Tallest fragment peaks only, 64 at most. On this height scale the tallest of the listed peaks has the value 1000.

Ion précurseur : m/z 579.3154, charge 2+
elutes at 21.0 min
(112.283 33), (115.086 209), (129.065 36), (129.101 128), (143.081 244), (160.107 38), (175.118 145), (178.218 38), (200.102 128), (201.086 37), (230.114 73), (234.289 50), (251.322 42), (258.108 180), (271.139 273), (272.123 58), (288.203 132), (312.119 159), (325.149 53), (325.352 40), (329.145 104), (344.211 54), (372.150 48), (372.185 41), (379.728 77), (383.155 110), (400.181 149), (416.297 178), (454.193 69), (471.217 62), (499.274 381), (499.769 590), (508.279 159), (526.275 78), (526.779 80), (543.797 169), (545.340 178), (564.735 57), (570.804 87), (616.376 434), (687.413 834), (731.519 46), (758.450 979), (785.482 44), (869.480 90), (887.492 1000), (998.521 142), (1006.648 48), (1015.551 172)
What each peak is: 175.118 y1 +R, 288.203 y2 +L, 416.297 y3 +K, 545.340 y4 +E, 616.376 y5 +A, 687.413 y6 +A, 344.211 y6++, 758.450 y7 +A, 379.728 y7++, 887.492 y8 +E, 1015.551 y9 +Q, 508.279 y9++, 543.797 y10++ +A, 143.081 b2 +AA, 271.139 b3 +Q, 400.181 b4 +E, 471.217 b5 +A, 869.480 y8-H2O, 998.521 y9-NH3, 499.274 y9-H2O++, 499.769 y9-NH3++, 383.155 b4-NH3, 454.193 b5-NH3, 115.086 a2, 372.185 a4, 570.804 p-NH3++, 200.102 AQ internal, 201.086 EA internal, 230.114 QE-CO internal, 258.108 QE internal, 272.123 EAA internal, 329.145 AQE internal
Best match: AAQEAAAEKLR, 0.99
Modifications: none
Calculated mass: 1156.6200 Da
Precursor mass error: -3.3 ppm
Backbone bonds with an ion: 10 of 10
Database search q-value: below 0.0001
Protein: Ribosomal large subunit pseudouridine synthase B (Fjoh_1384, A5FK52)
Protein positions: 45-55
Order taken from the database: none

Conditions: In terms of species, the sample is from Flavobacterium johnsoniae UW101. Experimental condition: strain: UW101; extract: SDS-PAGE gel bands, trypsin digest. Proteins were proteolysed with trypsin. MS instrument: Orbitrap Fusion Lumos.